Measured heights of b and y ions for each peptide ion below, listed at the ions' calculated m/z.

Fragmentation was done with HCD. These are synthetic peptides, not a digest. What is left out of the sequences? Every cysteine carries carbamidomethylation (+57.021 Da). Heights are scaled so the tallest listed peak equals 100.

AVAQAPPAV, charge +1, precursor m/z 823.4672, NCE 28
242.150	1	b3
286.176	4	y3
370.208	3	b4
383.229	100	y4
441.246	6	b5
454.266	7	y5
538.298	3	b6
706.388	1	b8

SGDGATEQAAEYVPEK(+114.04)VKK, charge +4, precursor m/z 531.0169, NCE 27
145.061	8	b2
147.113	5	y1
260.088	7	b3
275.208	2	y2
317.109	3	b4
374.276	1	y3
388.146	13	b5
421.758	37	y6++
435.578	3	y10+++
459.258	2	y11+++
471.293	13	y7++
489.194	8	b6
552.824	25	y8++
578.640	1	y14+++
616.414	3	y4
617.346	37	y9++
618.237	10	b7
652.864	59	y10++
688.383	57	y11++
745.457	3	y5
746.295	16	b8
752.412	20	y12++
816.933	6	y13++
817.332	6	b9
842.509	100	y6
867.457	4	y14++
888.369	2	b10
941.578	11	y7
1104.641	7	y8
1233.684	2	y9

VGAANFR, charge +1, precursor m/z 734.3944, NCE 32
175.119	100	y1
228.134	31	b3
299.171	24	b4
322.187	28	y2
413.214	24	b5
436.230	15	y3
560.283	21	b6

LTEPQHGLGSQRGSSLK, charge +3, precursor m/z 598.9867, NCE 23
147.113	4	y1
215.139	12	b2
344.182	5	b3
460.251	2	y9++
545.304	7	y11++
613.834	8	y12++
677.863	2	y13++
706.352	2	b6
726.389	100	y14++
768.382	2	b15++
790.911	33	y15++
824.924	10	b16++
841.434	14	y16++

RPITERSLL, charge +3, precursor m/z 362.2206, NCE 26
132.102	61	y1
254.161	62	b2
367.245	48	b3
377.222	31	b6++
420.738	100	b7++
477.280	90	b8++
488.319	17	y4
617.362	47	y5
718.409	36	y6

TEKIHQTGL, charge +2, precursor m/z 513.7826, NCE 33
132.102	27	y1
189.123	60	y2
231.098	72	b2
290.171	26	y3
305.171	4	b5++
359.193	16	b3
369.201	23	b6++
398.737	32	y7++
418.230	25	y4
419.725	21	b7++
448.235	26	b8++
463.259	20	y8++
472.277	30	b4
555.289	67	y5
609.336	57	b5
668.373	29	y6
737.394	32	b6
796.468	100	y7
838.442	10	b7
895.463	8	b8
925.510	14	y8

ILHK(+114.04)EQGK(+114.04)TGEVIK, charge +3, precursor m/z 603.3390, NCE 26
147.113	18	y1
227.175	13	b2
260.197	7	y2
359.265	4	y3
364.234	17	b3
368.211	2	b5++
432.240	10	b6++
444.761	4	y7++
460.751	3	b7++
473.272	11	y8++
537.301	4	y9++
545.329	12	y5
581.820	28	b8++
601.822	7	y10++
606.372	5	b4
632.344	9	b9++
646.377	38	y6
660.855	2	b10++
722.891	38	y11++
725.376	9	b11++
735.415	11	b5
774.910	26	b12++
791.421	100	y12++
831.452	23	b13++
847.963	22	y13++
863.473	8	b6
888.515	5	y7
920.495	3	b7
945.536	13	y8
1073.595	2	y9
1202.638	2	y10

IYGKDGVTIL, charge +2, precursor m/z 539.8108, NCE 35
132.102	72	y1
245.186	36	y2
277.155	28	b2
334.176	6	b3
346.234	2	y3
373.226	1	y7++
417.721	5	b8++
462.271	8	b4
577.298	19	b5
617.350	1	y6
634.320	10	b6
733.388	27	b7
745.445	5	y7
802.467	62	y8
834.436	100	b8
947.520	16	b9
965.530	33	y9